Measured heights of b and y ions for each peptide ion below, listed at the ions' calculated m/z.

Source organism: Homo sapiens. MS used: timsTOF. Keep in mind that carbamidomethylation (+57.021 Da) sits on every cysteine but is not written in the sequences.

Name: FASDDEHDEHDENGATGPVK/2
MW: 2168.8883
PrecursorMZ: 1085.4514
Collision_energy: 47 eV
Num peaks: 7
501.3031 11 y5
536.1987 100 b5
572.3402 68 y6
629.3617 89 y7
665.2413 98 b6
917.3271 11 b8
1427.4982 11 b12

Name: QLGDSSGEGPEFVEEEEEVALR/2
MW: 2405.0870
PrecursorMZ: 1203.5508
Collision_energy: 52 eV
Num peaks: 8
359.2401 98 y3
458.3085 65 y4
774.3264 100 b8
845.4363 81 y7
974.4789 46 y8
1057.4432 79 b11
1103.5215 18 y9
1202.5900 19 y10

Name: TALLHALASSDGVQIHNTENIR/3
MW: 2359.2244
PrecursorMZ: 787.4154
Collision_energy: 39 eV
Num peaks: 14
402.2459 70 y3
536.3191 27 b5
569.2986 88 b12^2
607.3562 100 b6
739.4041 75 b15^2
746.3792 38 y6
785.3844 91 y14^2
791.4774 10 b8
883.4380 65 y7
912.9636 97 y17^2
981.4930 69 y18^2
996.5221 59 y8
1080.5684 10 b11
1124.5807 56 y9

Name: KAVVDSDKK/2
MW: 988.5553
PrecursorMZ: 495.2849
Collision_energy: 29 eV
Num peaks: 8
390.2347 67 y3
477.2667 62 y4
513.3031 30 b5
592.2937 70 y5
691.3621 36 y6
715.3621 100 b7
790.4305 62 y7
861.4677 58 y8

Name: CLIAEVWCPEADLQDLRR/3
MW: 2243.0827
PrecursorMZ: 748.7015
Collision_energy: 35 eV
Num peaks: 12
387.2061 47 b3
400.7405 66 y6^2
587.2858 36 b5
606.8202 44 y10^2
686.8355 86 y11^2
779.8752 37 y12^2
800.4737 49 y6
829.4094 77 y13^2
893.9307 44 y14^2
929.4492 67 y15^2
985.9913 100 y16^2
1042.5333 51 y17^2

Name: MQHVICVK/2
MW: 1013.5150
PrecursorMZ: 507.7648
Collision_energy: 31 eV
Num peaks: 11
246.1812 8 y2
260.1064 42 b2
397.1653 73 b3
406.2119 39 y3
496.2337 48 b4
519.2960 41 y4
609.3177 100 b5
618.3643 49 y5
755.4233 89 y6
769.3484 28 b6
868.4168 21 b7

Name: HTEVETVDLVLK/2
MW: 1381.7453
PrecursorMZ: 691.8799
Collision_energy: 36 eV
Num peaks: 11
467.2249 100 b4
472.3493 100 y4
596.2675 64 b5
697.3151 24 b6
796.3835 72 b7
911.4105 67 b8
916.5350 58 y8
1015.6034 30 y9
1024.4945 66 b9
1123.5630 55 b10
1144.6460 83 y10

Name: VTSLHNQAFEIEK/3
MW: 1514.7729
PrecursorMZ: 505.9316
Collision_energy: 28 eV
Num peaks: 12
276.1554 74 y2
389.2395 57 y3
518.2820 63 y4
558.2776 74 y9^2
614.8196 100 y10^2
652.3413 54 b6
658.3357 75 y11^2
665.3505 49 y5
708.8595 80 y12^2
736.3876 42 y6
978.4891 43 y8
1115.5480 11 y9

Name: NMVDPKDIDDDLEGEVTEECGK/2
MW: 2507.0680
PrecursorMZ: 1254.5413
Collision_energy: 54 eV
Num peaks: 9
246.0907 99 b2
493.2075 47 y4
685.3338 67 b6
723.2978 73 y6
800.3607 100 b7
913.4448 85 b8
951.4088 69 y8
1008.4302 37 y9
1137.4729 59 y10

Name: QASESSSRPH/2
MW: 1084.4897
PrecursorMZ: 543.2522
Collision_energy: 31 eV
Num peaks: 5
496.2627 54 y4
583.2947 66 y5
670.3267 45 y6
799.3693 100 y7
886.4013 15 y8

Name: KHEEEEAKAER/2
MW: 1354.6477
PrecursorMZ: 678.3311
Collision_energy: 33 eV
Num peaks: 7
395.2037 44 b3
574.3307 61 y5
703.3734 100 y6
832.4159 24 y7
961.4585 73 y8
1090.5011 85 y9
1227.5601 44 y10

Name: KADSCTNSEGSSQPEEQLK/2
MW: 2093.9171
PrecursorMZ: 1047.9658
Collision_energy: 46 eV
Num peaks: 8
315.1663 43 b3
402.1983 58 b4
517.2980 100 y4
743.3934 33 y6
993.3942 36 b9
1050.4156 72 b10
1137.4476 29 b11
1449.5911 43 b14

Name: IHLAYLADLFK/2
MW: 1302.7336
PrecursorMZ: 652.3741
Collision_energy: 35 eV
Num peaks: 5
251.1503 81 b2
593.3293 38 y5
706.4134 100 y6
711.4188 22 b6
897.4829 74 b8

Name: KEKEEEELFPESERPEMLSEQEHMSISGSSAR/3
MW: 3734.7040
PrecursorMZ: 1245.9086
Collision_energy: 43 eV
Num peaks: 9
515.2824 83 b4
564.2736 98 y6
895.4302 69 y9
902.4102 38 b7
1015.4942 74 b8
1116.0305 49 b18^2
1161.5317 55 y11
1174.5339 58 y21^2
1287.5815 100 y23^2